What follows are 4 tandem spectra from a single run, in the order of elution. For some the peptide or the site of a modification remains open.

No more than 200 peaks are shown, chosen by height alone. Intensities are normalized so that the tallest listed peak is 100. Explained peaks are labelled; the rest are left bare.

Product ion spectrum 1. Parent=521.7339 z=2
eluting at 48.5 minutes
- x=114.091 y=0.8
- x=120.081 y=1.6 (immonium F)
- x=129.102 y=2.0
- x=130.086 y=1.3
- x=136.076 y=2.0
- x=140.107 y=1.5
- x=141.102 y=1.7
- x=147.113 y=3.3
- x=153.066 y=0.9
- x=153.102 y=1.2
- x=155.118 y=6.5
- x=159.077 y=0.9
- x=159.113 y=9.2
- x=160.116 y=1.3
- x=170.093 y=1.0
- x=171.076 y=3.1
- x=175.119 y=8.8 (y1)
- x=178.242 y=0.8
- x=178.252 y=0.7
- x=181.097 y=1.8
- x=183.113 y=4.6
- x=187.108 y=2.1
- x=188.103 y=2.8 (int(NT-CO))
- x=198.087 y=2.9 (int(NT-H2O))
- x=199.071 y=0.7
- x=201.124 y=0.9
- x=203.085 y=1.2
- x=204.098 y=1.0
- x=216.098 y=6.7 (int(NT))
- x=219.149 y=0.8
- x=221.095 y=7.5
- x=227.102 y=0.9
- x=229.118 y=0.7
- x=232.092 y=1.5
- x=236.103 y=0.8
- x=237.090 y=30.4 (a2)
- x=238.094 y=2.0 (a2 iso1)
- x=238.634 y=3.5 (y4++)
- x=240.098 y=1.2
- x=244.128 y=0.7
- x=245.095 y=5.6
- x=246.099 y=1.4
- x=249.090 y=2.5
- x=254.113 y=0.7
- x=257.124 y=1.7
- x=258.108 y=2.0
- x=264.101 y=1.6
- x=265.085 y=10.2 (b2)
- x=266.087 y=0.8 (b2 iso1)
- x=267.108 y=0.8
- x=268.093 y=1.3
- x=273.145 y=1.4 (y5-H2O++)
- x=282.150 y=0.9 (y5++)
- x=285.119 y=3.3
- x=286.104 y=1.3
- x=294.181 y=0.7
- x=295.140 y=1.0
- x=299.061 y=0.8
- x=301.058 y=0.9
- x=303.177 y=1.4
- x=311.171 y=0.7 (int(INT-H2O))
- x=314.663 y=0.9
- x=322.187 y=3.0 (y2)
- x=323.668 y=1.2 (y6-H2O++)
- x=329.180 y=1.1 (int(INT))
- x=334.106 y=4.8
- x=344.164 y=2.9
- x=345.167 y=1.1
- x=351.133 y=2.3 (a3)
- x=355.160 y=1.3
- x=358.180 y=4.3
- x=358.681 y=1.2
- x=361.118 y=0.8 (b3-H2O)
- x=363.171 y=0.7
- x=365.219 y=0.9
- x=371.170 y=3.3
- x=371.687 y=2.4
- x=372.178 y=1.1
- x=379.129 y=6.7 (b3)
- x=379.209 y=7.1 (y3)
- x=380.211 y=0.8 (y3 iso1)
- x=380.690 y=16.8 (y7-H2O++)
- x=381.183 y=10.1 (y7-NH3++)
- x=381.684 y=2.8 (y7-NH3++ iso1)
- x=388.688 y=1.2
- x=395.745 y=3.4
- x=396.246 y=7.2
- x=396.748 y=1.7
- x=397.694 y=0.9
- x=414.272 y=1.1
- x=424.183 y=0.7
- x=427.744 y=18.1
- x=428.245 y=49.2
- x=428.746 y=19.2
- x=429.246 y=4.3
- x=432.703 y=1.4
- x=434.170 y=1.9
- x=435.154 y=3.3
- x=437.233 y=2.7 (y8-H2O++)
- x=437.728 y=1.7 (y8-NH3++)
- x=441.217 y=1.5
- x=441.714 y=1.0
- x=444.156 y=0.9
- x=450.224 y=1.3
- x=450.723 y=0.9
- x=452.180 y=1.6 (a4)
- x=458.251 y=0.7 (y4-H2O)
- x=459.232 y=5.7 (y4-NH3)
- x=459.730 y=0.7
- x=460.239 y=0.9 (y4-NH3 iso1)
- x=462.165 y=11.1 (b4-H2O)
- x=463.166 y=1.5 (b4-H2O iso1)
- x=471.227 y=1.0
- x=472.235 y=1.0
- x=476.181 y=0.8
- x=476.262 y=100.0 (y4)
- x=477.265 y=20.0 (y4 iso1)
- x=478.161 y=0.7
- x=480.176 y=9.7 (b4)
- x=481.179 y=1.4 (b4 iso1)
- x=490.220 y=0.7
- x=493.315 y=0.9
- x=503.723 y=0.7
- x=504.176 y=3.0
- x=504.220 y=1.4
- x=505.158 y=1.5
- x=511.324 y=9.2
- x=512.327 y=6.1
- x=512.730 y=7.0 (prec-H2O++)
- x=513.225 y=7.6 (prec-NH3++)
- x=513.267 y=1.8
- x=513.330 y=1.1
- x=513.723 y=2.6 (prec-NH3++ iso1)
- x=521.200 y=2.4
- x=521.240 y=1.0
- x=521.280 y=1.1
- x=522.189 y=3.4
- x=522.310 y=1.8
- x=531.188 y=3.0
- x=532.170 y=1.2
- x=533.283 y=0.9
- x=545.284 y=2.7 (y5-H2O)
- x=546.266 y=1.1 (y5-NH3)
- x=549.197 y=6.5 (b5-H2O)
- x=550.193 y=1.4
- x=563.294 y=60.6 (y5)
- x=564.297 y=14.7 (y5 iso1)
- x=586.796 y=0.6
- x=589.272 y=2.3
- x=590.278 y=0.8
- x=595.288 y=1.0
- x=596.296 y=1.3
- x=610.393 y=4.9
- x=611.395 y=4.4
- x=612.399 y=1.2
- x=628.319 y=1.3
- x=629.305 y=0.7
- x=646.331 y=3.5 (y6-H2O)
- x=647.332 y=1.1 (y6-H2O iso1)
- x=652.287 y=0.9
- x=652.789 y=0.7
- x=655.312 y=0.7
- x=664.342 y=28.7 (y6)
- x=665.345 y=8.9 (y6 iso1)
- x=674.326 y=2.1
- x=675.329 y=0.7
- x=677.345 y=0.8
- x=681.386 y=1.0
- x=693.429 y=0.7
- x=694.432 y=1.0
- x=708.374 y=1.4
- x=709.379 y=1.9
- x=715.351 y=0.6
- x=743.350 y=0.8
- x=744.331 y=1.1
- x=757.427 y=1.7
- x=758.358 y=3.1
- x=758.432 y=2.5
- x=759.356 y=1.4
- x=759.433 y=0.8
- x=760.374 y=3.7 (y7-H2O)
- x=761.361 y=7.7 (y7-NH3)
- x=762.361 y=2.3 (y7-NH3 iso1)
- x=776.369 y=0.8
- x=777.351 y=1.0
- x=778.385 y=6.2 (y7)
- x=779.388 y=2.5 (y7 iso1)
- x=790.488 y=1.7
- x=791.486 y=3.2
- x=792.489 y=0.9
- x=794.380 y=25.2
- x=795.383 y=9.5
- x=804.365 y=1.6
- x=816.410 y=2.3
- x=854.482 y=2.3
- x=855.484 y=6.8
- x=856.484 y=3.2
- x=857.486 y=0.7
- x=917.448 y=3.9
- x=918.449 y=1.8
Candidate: C[+47.9847]INTSPGFR (probable)

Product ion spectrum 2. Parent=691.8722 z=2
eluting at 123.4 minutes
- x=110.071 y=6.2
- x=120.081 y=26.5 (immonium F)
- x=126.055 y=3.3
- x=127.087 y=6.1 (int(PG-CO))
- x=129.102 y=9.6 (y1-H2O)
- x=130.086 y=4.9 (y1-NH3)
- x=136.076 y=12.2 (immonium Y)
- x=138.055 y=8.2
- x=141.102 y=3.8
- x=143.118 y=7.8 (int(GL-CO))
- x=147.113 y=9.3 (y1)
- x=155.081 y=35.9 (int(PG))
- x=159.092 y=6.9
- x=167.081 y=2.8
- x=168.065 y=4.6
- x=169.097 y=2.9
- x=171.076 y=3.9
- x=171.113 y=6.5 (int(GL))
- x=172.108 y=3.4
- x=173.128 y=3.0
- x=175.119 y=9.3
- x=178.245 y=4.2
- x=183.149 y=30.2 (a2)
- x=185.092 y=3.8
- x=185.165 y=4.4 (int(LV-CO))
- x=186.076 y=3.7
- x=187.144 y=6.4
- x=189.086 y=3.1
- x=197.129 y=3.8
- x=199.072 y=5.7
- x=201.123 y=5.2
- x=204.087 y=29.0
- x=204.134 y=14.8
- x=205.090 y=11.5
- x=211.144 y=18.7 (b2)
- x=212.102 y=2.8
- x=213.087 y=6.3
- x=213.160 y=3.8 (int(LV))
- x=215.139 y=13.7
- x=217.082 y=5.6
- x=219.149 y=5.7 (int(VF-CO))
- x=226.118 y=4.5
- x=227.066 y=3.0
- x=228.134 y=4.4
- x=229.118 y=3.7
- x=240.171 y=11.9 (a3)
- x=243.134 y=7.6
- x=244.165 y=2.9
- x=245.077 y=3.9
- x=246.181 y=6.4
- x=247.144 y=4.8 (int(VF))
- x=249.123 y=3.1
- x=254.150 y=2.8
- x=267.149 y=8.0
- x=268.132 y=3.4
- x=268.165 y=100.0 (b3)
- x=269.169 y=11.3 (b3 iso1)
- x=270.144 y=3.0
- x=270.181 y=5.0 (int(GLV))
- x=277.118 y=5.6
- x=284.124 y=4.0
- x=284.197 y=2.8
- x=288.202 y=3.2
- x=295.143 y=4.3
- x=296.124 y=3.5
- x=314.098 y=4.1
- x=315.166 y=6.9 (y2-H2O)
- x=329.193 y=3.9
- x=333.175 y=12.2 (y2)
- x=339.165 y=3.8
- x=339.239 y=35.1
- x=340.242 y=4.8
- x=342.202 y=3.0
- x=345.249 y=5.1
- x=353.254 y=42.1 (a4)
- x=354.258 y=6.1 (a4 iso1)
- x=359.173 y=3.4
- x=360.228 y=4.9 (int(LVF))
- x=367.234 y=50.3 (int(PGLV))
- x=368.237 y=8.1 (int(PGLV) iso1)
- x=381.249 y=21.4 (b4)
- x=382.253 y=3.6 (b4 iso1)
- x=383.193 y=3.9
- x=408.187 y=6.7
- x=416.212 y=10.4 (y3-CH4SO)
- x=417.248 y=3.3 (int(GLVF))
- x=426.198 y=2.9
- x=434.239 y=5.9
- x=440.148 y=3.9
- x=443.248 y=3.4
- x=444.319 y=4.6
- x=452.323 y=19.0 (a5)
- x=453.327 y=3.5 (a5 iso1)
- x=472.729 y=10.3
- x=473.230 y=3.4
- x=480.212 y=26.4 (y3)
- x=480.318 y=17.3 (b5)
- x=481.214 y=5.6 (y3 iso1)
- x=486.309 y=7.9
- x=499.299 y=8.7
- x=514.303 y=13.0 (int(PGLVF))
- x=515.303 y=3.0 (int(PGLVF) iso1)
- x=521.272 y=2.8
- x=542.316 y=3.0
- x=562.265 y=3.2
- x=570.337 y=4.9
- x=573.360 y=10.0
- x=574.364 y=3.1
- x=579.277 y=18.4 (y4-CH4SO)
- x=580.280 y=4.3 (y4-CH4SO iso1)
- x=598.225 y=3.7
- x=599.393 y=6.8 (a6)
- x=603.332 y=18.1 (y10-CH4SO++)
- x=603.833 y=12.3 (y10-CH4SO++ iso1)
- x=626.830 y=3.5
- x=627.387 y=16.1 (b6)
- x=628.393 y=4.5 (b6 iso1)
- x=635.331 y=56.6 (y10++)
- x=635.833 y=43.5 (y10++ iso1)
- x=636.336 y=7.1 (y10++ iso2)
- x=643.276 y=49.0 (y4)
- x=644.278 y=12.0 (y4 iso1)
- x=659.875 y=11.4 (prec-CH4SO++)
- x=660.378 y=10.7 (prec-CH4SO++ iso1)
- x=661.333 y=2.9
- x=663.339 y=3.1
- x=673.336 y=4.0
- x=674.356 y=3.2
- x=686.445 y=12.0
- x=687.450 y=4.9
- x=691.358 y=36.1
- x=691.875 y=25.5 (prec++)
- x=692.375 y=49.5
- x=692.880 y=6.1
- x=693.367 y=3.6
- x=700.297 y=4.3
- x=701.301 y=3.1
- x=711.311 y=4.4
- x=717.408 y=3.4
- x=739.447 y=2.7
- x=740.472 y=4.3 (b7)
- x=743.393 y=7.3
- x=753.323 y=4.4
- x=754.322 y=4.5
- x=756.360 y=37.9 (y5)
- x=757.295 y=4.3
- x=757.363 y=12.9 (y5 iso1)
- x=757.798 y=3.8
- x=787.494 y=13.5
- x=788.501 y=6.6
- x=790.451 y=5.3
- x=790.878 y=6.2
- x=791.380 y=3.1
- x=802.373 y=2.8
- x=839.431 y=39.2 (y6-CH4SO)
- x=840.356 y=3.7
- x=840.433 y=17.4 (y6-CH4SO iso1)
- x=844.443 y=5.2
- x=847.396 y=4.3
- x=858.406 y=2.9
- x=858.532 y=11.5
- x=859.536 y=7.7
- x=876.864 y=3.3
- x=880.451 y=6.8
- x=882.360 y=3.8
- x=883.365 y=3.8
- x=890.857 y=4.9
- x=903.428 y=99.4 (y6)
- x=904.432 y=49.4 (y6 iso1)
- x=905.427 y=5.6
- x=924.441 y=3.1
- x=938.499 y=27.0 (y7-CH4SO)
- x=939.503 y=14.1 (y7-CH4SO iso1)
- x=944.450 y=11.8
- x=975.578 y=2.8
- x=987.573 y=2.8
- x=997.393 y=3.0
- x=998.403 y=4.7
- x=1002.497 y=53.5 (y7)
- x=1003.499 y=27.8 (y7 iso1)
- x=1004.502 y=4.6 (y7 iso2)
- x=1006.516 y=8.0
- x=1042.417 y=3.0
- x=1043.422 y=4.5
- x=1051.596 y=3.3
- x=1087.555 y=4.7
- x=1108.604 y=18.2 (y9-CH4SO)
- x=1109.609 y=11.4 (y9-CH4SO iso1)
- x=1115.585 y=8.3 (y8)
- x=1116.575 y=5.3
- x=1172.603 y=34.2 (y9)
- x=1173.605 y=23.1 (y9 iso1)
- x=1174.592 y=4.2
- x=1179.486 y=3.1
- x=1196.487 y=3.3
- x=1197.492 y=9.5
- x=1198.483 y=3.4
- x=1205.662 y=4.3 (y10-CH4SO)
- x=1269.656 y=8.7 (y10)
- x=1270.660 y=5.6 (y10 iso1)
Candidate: LPGLVFLYM[+15.9949]E[+57.0215]K (likely)

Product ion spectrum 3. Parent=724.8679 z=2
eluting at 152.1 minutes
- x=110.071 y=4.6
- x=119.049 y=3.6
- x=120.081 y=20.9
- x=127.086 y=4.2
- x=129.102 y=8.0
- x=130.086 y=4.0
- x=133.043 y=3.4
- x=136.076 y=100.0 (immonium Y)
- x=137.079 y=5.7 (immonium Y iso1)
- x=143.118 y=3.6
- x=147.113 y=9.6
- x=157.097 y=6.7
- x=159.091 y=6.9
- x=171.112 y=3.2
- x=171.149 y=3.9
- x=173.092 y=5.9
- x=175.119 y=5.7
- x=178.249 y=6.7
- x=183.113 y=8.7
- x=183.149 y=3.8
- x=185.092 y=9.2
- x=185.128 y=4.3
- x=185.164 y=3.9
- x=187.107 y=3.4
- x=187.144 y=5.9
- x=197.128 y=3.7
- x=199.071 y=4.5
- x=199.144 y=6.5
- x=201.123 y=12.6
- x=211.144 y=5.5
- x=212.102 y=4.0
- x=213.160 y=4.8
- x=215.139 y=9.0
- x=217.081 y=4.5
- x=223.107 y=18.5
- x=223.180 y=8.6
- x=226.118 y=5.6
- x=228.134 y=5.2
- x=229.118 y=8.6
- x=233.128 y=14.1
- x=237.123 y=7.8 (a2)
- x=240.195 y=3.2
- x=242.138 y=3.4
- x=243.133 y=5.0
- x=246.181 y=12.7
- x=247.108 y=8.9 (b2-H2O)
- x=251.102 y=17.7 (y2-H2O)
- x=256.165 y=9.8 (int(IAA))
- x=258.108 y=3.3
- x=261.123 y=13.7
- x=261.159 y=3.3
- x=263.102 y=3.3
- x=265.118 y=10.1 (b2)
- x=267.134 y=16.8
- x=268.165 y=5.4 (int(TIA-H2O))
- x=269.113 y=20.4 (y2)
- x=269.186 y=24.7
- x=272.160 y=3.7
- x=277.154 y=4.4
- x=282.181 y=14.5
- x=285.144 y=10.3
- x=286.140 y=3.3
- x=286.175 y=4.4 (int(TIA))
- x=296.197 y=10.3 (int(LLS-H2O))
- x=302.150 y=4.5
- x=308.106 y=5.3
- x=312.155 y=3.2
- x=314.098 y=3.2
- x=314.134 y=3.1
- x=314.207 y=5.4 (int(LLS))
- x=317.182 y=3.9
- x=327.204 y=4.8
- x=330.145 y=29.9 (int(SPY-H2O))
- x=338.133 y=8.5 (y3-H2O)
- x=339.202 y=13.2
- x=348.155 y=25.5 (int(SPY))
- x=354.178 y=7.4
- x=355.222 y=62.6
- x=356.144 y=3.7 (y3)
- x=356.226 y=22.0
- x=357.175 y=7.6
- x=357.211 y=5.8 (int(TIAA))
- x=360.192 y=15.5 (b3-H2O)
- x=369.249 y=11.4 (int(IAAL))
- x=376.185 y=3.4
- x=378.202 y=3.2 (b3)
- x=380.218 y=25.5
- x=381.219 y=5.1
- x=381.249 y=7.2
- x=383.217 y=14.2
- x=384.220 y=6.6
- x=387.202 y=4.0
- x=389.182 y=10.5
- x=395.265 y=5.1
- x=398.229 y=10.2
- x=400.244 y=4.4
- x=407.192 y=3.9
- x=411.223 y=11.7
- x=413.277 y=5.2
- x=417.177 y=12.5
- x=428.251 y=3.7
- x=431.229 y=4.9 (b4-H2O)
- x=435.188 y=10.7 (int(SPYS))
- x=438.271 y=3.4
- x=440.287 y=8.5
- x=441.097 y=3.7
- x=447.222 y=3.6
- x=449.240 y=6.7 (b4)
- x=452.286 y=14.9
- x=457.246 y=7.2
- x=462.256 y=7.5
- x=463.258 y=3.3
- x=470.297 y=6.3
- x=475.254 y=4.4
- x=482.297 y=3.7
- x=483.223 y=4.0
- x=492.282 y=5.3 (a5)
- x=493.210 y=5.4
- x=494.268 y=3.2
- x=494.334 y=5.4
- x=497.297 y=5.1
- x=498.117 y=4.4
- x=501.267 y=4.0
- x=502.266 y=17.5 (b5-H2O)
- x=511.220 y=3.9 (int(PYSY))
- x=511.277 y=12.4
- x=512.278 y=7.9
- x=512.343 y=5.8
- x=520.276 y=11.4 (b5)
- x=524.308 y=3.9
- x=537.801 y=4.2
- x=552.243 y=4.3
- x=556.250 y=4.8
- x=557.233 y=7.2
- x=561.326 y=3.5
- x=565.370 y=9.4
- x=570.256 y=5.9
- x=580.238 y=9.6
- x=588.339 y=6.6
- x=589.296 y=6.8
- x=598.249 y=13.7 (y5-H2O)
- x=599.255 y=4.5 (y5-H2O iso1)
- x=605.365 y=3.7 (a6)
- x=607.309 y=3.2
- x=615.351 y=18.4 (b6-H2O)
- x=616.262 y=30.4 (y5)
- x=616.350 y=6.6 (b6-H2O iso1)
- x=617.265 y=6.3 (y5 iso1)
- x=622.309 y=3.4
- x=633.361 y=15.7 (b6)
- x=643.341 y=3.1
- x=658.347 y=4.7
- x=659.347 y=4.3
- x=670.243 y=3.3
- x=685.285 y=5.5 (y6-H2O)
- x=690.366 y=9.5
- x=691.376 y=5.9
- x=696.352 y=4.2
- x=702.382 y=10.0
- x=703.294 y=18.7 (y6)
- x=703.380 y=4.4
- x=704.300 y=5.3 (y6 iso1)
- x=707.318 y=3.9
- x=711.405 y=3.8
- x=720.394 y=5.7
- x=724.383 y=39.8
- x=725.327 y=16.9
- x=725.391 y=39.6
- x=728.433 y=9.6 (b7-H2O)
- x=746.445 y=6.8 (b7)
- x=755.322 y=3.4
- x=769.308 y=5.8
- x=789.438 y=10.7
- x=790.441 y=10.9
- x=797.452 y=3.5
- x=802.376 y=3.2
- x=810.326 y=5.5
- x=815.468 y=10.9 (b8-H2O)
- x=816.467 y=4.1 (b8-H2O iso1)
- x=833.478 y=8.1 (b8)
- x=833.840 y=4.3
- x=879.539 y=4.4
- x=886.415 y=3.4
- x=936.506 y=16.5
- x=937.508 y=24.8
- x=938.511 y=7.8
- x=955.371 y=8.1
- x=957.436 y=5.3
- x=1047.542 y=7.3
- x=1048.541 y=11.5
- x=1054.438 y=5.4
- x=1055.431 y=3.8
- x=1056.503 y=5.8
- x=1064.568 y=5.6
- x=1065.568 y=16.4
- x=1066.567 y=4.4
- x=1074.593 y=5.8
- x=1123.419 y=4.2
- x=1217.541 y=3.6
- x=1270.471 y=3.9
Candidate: YTIAALLSPYSYS (confident)

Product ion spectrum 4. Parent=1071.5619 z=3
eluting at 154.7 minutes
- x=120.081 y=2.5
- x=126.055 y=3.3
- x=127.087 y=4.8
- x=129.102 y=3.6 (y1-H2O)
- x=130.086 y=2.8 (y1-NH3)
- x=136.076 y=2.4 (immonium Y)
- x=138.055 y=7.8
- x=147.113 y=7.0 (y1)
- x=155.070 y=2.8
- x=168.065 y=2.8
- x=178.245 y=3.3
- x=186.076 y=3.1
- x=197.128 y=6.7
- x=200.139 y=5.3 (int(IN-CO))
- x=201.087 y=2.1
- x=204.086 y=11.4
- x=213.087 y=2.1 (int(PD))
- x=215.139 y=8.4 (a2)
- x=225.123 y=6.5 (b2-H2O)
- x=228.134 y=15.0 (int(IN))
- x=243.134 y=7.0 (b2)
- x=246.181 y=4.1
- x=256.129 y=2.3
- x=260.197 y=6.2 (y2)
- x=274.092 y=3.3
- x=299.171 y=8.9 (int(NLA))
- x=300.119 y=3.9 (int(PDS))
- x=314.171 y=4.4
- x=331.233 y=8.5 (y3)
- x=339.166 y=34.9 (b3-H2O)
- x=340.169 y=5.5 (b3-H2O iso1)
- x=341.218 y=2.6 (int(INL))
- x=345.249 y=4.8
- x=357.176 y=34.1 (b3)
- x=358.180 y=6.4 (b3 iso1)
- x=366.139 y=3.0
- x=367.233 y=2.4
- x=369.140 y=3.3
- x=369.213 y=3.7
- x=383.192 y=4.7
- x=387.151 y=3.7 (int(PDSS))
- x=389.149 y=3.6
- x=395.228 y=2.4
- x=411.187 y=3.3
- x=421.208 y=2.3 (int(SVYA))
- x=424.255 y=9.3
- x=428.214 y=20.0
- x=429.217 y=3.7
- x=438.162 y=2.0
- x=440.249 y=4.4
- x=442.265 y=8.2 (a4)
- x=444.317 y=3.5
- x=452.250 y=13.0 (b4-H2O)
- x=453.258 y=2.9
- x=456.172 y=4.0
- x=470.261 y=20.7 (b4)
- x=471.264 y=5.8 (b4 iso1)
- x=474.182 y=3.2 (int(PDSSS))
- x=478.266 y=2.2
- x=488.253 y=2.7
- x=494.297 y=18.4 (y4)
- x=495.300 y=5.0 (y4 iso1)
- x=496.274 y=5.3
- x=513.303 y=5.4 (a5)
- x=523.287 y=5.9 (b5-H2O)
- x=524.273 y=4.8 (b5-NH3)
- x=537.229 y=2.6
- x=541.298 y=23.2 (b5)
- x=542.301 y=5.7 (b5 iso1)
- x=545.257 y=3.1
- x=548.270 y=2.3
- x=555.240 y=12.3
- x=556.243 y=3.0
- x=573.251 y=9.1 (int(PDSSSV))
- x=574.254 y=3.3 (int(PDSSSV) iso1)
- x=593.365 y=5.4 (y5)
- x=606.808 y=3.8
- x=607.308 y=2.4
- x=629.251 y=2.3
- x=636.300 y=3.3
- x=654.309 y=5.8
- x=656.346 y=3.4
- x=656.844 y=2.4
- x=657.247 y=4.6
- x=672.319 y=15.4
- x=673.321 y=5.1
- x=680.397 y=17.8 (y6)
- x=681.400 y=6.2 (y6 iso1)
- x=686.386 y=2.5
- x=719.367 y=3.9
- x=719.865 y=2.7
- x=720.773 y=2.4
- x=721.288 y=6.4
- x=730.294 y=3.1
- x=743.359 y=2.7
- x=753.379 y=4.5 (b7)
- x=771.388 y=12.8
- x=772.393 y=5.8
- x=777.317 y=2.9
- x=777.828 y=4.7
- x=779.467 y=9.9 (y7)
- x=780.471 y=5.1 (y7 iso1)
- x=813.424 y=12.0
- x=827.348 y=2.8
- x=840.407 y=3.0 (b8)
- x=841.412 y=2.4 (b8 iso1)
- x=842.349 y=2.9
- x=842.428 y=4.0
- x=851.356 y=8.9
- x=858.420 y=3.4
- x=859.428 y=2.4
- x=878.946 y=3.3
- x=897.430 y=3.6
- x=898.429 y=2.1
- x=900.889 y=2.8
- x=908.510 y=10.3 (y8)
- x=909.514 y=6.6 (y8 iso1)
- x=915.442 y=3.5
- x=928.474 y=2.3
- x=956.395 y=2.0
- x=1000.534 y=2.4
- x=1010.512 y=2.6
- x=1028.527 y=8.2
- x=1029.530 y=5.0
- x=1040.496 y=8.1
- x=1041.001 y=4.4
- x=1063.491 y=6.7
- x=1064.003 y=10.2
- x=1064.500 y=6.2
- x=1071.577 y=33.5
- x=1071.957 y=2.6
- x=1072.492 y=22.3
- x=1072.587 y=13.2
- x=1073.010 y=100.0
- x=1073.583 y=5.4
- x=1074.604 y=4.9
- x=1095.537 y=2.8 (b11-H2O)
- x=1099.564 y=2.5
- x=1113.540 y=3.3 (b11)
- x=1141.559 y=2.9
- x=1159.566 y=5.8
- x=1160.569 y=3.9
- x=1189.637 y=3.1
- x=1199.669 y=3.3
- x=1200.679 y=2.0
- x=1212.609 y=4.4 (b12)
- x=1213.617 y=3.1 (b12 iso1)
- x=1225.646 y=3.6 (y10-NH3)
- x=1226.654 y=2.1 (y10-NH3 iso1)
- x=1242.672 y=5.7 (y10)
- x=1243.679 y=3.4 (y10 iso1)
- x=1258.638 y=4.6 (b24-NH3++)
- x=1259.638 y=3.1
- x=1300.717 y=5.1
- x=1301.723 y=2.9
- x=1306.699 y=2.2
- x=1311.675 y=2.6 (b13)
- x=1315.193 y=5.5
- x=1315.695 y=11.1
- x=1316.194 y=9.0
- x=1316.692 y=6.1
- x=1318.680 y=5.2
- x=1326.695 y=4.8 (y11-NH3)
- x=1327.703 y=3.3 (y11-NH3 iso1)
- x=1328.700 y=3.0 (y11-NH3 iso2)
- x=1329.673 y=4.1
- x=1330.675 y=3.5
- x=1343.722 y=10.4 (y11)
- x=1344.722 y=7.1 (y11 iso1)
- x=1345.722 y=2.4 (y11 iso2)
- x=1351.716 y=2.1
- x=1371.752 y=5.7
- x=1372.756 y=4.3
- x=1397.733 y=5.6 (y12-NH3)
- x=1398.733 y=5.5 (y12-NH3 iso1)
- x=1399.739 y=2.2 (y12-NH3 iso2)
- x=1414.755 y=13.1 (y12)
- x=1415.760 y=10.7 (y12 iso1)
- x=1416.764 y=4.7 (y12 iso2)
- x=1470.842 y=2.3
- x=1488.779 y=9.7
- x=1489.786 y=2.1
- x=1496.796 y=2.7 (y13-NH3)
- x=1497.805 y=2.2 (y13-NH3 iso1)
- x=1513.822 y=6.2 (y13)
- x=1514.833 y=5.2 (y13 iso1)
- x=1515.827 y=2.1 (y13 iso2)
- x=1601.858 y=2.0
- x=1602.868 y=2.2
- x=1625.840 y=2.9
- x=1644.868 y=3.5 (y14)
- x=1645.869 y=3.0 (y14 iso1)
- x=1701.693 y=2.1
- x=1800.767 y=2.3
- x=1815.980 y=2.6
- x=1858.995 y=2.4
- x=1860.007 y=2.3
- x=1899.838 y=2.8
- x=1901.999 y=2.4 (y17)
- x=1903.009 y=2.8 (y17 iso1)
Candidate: EINLAPDSSSVVVSGLMVATK[+43.0058]YEVSVYALK (probable)

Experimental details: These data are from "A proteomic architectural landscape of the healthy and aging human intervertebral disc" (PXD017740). The sample was taken from Homo sapiens. Sample details: material: intervertebral disc; extract: 4M guanidine hydrochloride extract, tryptic peptides; fraction: high pH reversed-phase fraction 2. Digestion protease: trypsin. Instrument used: Orbitrap Fusion Lumos. Fragmentation used: HCD.